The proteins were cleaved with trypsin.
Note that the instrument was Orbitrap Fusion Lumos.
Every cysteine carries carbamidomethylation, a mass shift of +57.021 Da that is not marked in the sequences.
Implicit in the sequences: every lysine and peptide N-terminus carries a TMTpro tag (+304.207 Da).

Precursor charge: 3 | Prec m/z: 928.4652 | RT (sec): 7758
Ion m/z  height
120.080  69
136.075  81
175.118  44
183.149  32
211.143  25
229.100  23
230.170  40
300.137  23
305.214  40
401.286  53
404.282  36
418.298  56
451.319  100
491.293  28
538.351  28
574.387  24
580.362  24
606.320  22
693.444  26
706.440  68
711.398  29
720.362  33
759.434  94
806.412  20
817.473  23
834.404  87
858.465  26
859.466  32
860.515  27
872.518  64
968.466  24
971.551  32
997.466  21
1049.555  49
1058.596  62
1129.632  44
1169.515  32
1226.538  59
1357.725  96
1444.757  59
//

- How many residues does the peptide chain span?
  Residue count: 22.

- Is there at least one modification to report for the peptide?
  No, none.

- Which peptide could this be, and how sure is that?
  {"WDNNYGDGISPMAWIGSVDILR": "secure, 99%"}

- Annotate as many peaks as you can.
  y1 = 175.118; y3 = 401.286; y7 = 759.434; y8 = 872.518; y9 = 1058.596; y10 = 1129.632; y12 = 1357.725; y13 = 1444.757; b1 = 491.293; b2 = 606.320; b3 = 720.362; b4 = 834.404; b5 = 997.466; b7 = 1169.515; b8 = 1226.538; a4 = 806.412; internal PM = 229.100; internal PMA = 300.137; imm(Y) = 136.075; tag ion = 305.214
Probably mixed in: VYGSFLVNPEPGYNVSLLYDLENLPASK (4+, m/z 927.50): y1 = 451.319; y2 = 538.351; y4 = 706.440; b4 = 711.398; b5 = 858.465; b6 = 971.551